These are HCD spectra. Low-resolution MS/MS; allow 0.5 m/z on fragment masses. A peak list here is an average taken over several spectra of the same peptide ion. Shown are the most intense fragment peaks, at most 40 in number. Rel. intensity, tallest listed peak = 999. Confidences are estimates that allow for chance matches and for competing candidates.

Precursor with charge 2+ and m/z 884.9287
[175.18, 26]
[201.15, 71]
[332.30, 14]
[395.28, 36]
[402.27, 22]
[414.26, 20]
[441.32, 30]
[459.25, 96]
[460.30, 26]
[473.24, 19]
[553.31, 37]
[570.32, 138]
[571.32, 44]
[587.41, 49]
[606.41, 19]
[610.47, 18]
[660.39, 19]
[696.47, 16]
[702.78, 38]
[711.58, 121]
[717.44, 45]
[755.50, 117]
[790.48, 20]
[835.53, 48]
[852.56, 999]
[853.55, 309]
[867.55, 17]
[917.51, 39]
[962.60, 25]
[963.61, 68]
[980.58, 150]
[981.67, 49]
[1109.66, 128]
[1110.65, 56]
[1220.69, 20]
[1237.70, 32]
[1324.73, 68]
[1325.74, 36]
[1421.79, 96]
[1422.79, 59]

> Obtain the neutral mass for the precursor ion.
First m/z − 1.00728, then × 2: 1767.843 Da.

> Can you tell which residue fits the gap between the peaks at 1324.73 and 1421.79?
The two peaks differ by 97.06; this matches proline (P), residue mass 97.05.

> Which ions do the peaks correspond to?
175.18 y1 | 587.41 y5 | 755.50 y7 | 852.56 y8 | 980.58 y9 | 1109.66 y10 | 1237.70 y11 | 1324.73 y12 | 1421.79 y13 | 711.58 y13++ | 201.15 b2 | 660.39 b6 | 917.51 b8 | 441.32 y4-NH3 | 570.32 y5-NH3 | 835.53 y8-NH3 | 962.60 y9-H2O | 963.61 y9-NH3 | 1220.69 y11-NH3 | 571.32 y5-NH3 iso1 | 853.55 y8 iso1 | 981.67 y9 iso1 | 1110.65 y10 iso1 | 1325.74 y12 iso1 | 1422.79 y13 iso1

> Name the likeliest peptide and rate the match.
AEFPSQEQPPAEPVSR (0.99)

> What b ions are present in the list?
b2, b6 and b8.